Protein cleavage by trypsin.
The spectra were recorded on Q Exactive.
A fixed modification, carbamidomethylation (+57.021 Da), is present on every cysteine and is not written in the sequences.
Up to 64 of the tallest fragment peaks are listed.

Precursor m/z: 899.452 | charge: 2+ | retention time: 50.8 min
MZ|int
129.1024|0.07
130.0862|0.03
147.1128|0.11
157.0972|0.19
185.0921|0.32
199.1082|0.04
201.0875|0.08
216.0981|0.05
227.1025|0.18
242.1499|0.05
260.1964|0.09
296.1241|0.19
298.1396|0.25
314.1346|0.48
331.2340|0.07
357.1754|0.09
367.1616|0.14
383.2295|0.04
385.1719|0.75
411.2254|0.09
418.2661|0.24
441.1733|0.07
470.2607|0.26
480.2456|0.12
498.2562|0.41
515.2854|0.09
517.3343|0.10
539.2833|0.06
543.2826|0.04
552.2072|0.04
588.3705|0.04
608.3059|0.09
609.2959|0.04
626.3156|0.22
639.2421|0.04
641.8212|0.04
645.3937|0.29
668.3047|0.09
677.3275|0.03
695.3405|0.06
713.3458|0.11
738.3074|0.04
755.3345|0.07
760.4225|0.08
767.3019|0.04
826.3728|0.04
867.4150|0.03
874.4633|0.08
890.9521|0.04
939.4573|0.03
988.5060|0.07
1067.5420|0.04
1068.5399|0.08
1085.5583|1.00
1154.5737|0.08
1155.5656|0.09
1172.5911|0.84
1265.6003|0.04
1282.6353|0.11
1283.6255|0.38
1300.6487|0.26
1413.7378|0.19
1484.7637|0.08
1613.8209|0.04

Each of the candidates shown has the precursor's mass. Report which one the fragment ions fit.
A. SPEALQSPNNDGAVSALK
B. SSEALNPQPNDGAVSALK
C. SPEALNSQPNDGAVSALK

Answer: A
For the b and y ions, the match counts are 23 for A, 9 for B and 17 for C.

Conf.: almost certain, 99%
Interpreted peaks: y1-H2O at 129.1024, y1-NH3 at 130.0862, y1 at 147.1128, a2 at 157.0972, b2 at 185.0921, int. PE-CO at 199.1082, int. EA at 201.0875, int. QS at 216.0981, int. PE at 227.1025, int. LQ at 242.1499, y2 at 260.1964, b3-H2O at 296.1241, int. PEA at 298.1396, b3 at 314.1346, y3 at 331.2340, a4 at 357.1754, b4-H2O at 367.1616, b4 at 385.1719, int. PEAL at 411.2254, y4 at 418.2661, int. PNND at 441.1733, a5 at 470.2607, b5-H2O at 480.2456, b5 at 498.2562, y5 at 517.3343, int. PEALQ at 539.2833, y11++ at 543.2826, y6 at 588.3705, b6-H2O at 608.3059, b6 at 626.3156, y13-H2O++ at 641.8212, y7 at 645.3937, b7-H2O at 695.3405, b7 at 713.3458, y8 at 760.4225, y9 at 874.4633, y10 at 988.5060, y11-H2O at 1067.5420, y11-NH3 at 1068.5399, y11 at 1085.5583, y12-H2O at 1154.5737, y12-NH3 at 1155.5656, y12 at 1172.5911, y13-H2O at 1282.6353, y13-NH3 at 1283.6255, y13 at 1300.6487, y14 at 1413.7378, y15 at 1484.7637, y16 at 1613.8209